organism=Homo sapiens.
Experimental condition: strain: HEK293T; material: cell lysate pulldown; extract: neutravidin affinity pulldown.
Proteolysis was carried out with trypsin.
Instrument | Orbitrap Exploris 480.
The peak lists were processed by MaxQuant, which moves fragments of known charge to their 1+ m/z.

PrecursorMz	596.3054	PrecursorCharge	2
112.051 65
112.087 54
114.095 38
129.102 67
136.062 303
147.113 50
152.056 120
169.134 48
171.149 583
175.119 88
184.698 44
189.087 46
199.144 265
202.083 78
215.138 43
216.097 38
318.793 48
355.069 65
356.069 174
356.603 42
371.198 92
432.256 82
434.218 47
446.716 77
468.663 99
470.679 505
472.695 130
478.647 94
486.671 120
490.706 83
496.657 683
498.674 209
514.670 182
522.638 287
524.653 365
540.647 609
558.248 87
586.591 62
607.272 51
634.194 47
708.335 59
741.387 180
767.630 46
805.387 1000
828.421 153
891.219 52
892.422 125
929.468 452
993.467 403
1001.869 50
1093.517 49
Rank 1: VVTSPM[+15.9949]EGTVR [98%]
Mods: oxidation on M6
Formula: C49H86N14O18S
Explained intensity: 40%
Cleavages seen: 6 of 10
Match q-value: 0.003
Fragment matches: y1 +R at 175.119, y4 +GTV at 432.256, y6 +M[+15.9949]E at 708.335, y7 +P at 805.387, y8 +S at 892.422, y8^2 at 446.716, y9 +T at 993.467, b2 +VV at 199.144, y7-64 at 741.387, y8-64 at 828.421, y9-64 at 929.468, a2 at 171.149, Imm-R-17 at 112.087